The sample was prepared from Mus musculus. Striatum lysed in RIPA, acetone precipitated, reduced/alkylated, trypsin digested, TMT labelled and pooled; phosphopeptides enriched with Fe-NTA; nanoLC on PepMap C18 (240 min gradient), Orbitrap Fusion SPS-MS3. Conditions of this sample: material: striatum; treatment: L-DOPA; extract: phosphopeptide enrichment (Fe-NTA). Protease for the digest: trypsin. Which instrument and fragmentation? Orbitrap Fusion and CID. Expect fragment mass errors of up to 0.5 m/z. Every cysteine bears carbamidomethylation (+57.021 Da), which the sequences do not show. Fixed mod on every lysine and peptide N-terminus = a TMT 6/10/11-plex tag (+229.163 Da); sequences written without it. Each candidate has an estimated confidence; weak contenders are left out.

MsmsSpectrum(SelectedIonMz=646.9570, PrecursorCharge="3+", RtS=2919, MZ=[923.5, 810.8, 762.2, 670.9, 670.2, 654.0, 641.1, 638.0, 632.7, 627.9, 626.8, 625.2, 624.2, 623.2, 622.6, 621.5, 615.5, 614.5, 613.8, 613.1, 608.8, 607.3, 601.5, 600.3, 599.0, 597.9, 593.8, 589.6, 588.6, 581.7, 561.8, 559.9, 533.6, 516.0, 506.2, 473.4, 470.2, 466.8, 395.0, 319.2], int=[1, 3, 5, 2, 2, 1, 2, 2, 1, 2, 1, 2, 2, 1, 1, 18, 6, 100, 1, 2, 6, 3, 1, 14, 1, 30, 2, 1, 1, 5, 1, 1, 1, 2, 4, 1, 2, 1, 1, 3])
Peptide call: GPSEPPDRLS[+79.9663]CDGSR, near certain
Modifications: phosphorylation on S10 | Molecular formula: C72[13C]4H125N23[15N]O31PS | Monoisotopic mass: 1937.8505 Da | Precursor error: -0.7 ppm | Share of listed intensity explained: 60% | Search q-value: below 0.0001 | Taxon: Mus musculus | Precursor neutral mass: 1937.849 Da
Fragment annotation:
y3 319.2
b4 600.3
b4 M+1 601.5
precursor-H3PO4+++ 614.5
y11-H3PO4++ 621.5
b12-H3PO4++ 762.2
b12++ 810.8